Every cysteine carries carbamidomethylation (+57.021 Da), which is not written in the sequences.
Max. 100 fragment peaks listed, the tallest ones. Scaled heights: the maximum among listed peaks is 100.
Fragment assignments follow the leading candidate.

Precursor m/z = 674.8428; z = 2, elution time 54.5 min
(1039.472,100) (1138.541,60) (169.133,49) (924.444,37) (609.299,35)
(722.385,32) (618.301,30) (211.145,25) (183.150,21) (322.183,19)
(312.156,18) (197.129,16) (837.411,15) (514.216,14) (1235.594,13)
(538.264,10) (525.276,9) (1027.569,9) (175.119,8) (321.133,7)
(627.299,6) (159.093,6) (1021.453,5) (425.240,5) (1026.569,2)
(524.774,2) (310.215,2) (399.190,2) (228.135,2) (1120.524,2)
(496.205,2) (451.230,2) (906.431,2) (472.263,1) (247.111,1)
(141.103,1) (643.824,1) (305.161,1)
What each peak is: y1 at 175.12 | y3 at 451.23 | y4 at 538.26 | y5 at 609.30 | y6 at 722.39 | y7 at 837.41 | y8 at 924.44 | y9 at 1039.47 | y10 at 1138.54 | y11 at 1235.59 | y11++ at 618.30 | b2 at 211.15 | b3 at 310.22 | b4 at 425.24 | b6 at 627.30 | y2-NH3 at 305.16 | y8-H2O at 906.43 | y9-H2O at 1021.45 | y10-H2O at 1120.52 | a2 at 183.15 | internal PV-CO at 169.13 | internal PV at 197.13 | internal PVD at 312.16 | internal PVDS at 399.19 | internal PVDSD at 514.22
Peptide: LPVDSDIASEFR
How sure: high
Modified residues: none; Mass error: +3.0 ppm; Matched intensity: 89%; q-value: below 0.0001; Protein match: Glutamine--fructose-6-phosphate aminotransferase [isomerizing] (glmS, Q577Y1); Residues: 318-329; Protein's organism: Brucella abortus; Measured neutral mass: 1347.671 Da

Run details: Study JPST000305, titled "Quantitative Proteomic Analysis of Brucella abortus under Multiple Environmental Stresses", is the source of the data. Species: Brucella abortus. Sample conditions: strain: 104-M; material: cells. For digestion, trypsin was used. Instrument for these spectra: Q Exactive.